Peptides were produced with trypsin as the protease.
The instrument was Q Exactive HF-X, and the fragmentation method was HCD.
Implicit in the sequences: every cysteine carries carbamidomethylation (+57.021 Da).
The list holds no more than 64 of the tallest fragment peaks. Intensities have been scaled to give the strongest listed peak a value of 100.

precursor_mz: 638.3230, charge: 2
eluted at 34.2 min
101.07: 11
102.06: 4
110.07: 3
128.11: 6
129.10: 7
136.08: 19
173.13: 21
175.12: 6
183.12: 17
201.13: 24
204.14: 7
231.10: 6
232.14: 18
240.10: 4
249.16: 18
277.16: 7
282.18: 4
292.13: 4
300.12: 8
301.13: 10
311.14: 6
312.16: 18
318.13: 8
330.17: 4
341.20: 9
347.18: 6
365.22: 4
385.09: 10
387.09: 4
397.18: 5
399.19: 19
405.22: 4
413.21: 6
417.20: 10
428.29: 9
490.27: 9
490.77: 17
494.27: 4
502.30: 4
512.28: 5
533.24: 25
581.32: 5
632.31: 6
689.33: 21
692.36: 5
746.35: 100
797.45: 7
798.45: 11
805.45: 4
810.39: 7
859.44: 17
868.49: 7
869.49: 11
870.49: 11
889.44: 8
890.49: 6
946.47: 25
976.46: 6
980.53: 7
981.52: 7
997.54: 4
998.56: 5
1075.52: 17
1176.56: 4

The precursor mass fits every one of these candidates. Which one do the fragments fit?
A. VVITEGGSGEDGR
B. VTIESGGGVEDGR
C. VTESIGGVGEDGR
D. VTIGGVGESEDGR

C = VTESIGGVGEDGR. Looking at matched b and y ions, we get 4 for A, 8 for B, 13 for C and 5 for D.

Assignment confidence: almost certain
Peak identities:
ion	m/z
E immonium	102.06
a2	173.13
y1	175.12
b2-H2O	183.12
b2	201.13
int TE	231.10
y2	232.14
int TES-H2O	300.12
b3-H2O	312.16
int TES	318.13
b3	330.17
y3	347.18
b4-H2O	399.19
b4	417.20
b5-H2O	512.28
y5	533.24
y6	632.31
y7	689.33
y8	746.35
y9	859.44
y10	946.47
y11	1075.52
y12	1176.56